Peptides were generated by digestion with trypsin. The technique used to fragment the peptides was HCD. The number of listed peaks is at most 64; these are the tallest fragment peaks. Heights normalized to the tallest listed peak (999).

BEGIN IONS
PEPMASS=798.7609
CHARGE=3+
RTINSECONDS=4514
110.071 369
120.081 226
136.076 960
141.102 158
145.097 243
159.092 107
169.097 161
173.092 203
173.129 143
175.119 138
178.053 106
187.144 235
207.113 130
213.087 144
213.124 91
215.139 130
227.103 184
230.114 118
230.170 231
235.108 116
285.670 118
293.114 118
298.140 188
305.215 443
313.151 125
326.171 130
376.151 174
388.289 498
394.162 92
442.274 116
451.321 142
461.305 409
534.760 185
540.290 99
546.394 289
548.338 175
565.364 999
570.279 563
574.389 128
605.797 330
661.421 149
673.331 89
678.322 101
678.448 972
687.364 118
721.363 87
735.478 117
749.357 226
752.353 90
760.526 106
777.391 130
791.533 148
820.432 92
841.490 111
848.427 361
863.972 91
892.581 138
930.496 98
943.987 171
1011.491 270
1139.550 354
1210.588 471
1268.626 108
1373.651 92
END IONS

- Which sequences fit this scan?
  APEVSQHVYQAYETILK(+304.21)N
Probability correct: 99%

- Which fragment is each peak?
  565.364,y2
678.448,y3
136.076,imm(Y)
570.279,b10 2+
1210.588,b11
305.215,whole tag
110.071,imm(H)
848.427,b8
1139.550,b10
605.797,b11 2+
546.394,int(LK(+304.21))
1011.491,b9
187.144,int(TI-CO)
749.357,b7
298.140,b3
227.103,int(PE)
548.338,y2-NH3
376.151,int(YET-H2O)
169.097,b2
141.102,a2
661.421,y3-NH3
791.533,y4
892.581,y5
326.171,int(PEV)
215.139,int(TI)
207.113,int(AY-CO)
293.114,int(YE)
235.108,int(AY)
760.526,int(TILK(+304.21))
678.322,b12-H2O 2+
394.162,int(YET)
820.432,a8
1373.651,b12
721.363,a7

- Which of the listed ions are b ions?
  b2, b3, b7, b8, b9, b10, b11 and b12.